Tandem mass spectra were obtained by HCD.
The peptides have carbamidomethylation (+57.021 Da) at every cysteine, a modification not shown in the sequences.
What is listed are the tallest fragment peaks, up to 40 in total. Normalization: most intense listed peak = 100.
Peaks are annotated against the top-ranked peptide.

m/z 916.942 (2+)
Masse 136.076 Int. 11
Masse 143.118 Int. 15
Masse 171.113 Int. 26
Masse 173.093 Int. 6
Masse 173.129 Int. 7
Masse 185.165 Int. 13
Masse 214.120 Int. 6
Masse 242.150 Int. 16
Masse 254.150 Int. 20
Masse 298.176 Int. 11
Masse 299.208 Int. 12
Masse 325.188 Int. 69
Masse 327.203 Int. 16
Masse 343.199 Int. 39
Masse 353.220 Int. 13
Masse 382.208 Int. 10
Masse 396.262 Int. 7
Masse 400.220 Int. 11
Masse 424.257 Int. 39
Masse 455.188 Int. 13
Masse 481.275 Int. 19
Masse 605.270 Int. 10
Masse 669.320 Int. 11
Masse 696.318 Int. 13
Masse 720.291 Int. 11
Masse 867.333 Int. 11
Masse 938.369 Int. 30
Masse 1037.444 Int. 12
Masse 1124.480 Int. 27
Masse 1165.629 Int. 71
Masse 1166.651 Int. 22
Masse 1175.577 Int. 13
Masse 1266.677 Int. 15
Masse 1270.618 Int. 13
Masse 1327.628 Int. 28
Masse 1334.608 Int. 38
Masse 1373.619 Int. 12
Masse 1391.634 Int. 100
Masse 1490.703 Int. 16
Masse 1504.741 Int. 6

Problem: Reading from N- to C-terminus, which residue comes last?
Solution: Phenylalanine, F.

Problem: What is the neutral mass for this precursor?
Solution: 1831.869 Da, where the mass equals 2 times (m/z − 1.00728).

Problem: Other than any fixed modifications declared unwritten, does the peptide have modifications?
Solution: Yes. Modification entry: oxidation on M12.

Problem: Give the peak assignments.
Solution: 605.27 y6, 720.29 y7, 867.33 y8, 938.37 y9, 1037.44 y10, 1124.48 y11, 1334.61 y13, 1391.63 y14, 696.32 y14 2+, 1490.70 y15, 171.11 b2, 242.15 b3, 343.20 b4, 1270.62 y13-CH4SO, 1327.63 y14-CH4SO, 1373.62 y14-H2O, 325.19 b4-H2O, 424.26 b5-H2O, 481.28 b6-H2O, 143.12 a2, 173.09 internal AT, 254.15 internal VGP, 298.18 internal PIS

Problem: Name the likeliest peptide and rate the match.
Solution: AVATVGPISVAM(+15.99)DAGHSSF - 0.99

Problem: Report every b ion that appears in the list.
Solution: b2, b3 and b4.

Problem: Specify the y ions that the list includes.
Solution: y6, y7, y8, y9, y10, y11, y13, y14 and y15.